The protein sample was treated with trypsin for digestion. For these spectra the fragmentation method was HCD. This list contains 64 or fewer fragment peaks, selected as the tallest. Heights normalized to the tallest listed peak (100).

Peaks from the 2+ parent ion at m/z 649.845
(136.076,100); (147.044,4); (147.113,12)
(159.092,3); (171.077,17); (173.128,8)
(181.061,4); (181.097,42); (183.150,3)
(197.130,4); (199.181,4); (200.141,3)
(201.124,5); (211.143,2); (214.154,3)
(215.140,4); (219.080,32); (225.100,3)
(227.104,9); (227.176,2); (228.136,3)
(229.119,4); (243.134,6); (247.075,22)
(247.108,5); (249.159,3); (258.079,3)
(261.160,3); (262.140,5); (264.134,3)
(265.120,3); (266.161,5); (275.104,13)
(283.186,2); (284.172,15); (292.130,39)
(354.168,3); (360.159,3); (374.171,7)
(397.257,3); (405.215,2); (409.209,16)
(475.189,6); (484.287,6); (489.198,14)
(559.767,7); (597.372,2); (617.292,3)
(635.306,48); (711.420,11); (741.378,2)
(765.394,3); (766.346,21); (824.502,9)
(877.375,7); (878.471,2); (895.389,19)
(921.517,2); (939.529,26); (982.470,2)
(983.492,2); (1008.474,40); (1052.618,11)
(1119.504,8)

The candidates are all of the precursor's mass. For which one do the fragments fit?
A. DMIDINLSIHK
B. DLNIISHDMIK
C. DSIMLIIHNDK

It's A: DMIDINLSIHK. Matched b and y ions per candidate: 12 for A, 2 for B and 2 for C.

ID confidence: 99%
Peak annotations: y1 (147.113), a2 (219.080), b2 (247.075), y2-H2O (266.161), y2 (284.172), b3 (360.159), y3 (397.257), b4 (475.189), y4 (484.287), y5 (597.372), y6 (711.420), y7 (824.502), y8-H2O (921.517), y8 (939.529), y9 (1052.618)